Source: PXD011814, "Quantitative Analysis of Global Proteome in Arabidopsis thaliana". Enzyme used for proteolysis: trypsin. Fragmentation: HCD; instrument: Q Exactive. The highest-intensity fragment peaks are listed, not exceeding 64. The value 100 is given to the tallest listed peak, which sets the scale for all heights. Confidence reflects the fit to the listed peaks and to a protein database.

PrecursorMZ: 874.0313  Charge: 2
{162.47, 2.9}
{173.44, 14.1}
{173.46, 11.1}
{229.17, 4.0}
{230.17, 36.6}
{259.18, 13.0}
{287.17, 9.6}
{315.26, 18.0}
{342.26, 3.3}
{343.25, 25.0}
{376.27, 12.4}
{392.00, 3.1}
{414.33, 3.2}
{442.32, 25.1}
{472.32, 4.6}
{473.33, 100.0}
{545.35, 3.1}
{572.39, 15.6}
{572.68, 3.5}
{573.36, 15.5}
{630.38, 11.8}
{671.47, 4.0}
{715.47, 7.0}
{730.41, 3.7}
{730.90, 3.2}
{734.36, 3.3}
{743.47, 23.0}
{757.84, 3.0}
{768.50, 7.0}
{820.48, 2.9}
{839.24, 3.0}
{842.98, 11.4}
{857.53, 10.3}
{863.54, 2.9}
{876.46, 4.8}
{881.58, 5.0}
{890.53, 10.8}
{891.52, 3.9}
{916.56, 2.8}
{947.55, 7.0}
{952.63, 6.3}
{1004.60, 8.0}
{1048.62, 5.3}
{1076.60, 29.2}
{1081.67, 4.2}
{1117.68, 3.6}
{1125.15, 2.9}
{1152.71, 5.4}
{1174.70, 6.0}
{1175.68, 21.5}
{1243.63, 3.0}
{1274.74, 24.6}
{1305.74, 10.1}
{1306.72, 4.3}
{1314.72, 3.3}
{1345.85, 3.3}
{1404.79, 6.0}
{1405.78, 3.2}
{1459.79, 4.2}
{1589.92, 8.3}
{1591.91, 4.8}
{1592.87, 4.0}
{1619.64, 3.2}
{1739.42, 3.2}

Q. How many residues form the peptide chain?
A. 12 amino acid residues.

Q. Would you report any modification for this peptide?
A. Yes. The peptide carries the following: a TMT 6/10/11-plex tag on the N-terminus and a TMT 6/10/11-plex tag on K12.

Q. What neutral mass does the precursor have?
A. From (m/z − 1.00728) × 2 we get 1746.048 Da.

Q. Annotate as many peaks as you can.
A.
- y1 +K(+229.16), 376.27
- y2 +P, 473.33
- y3 +V, 572.39
- y4 +V, 671.47
- y6 +GE, 857.53
- y7 +F, 1004.60
- y8 +L, 1117.68
- y9 +G, 1174.70
- y10 +M, 1305.74
- y11 +V, 1404.79
- b1 +(+229.16)-I, 343.25
- b2 +V, 442.32
- b3 +M, 573.36
- b4 +G, 630.38
- b5 +L, 743.47
- b6 +F, 890.53
- b7 +G, 947.55
- b8 +E, 1076.60
- b9 +V, 1175.68
- b10 +V, 1274.74
- a1, 315.26
- a2, 414.33
- a5, 715.47
- cleaved tag, 230.17

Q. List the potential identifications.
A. (+229.16)-IVMGLFGEVVPK(+229.16) (prob. 0.99)

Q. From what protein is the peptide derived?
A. Peptidyl-prolyl cis-trans isomerase CYP20-3, chloroplastic (CYP20-3, P34791), residues 111 to 122 (not unique: other genes encoding it, 2).